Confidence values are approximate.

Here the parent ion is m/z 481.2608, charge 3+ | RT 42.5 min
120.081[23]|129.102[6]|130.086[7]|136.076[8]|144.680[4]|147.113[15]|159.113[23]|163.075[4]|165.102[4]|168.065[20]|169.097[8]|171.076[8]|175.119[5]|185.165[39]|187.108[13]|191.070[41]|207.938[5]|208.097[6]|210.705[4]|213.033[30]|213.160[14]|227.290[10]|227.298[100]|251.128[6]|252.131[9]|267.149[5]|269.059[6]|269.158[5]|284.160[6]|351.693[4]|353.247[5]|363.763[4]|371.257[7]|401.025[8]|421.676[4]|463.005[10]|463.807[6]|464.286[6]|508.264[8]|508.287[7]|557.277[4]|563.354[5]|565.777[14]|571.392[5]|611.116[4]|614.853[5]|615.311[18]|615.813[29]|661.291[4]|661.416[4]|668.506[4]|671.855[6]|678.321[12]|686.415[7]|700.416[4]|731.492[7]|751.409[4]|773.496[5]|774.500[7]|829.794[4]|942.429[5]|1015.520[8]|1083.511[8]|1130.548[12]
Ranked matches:
1. VLVDGEEHVGFLK [0.99]
Modifications: none
Precursor error: -0.5 ppm
Explained intensity: 27%
Bond coverage: 8 of 12
Organism: Homo sapiens
Measured neutral mass: 1440.761 Da
Order not shown by the fragments: G5-E7, G10-L12
Assignments:
185.165 a2
120.081 F immonium
615.311 y11²⁺
147.113 y1
213.160 b2
565.777 y10²⁺
1130.548 y10
1015.520 y9
508.264 y9²⁺
130.086 y1-NH3
464.286 y4
671.855 y12²⁺
129.102 y1-H2O
563.354 y5
700.416 y6

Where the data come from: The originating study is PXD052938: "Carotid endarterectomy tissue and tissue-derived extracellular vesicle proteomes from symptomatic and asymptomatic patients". The sample was taken from Homo sapiens. The peptides result from digestion with trypsin. MS instrument: Orbitrap Exploris 480 | fragmentation: HCD.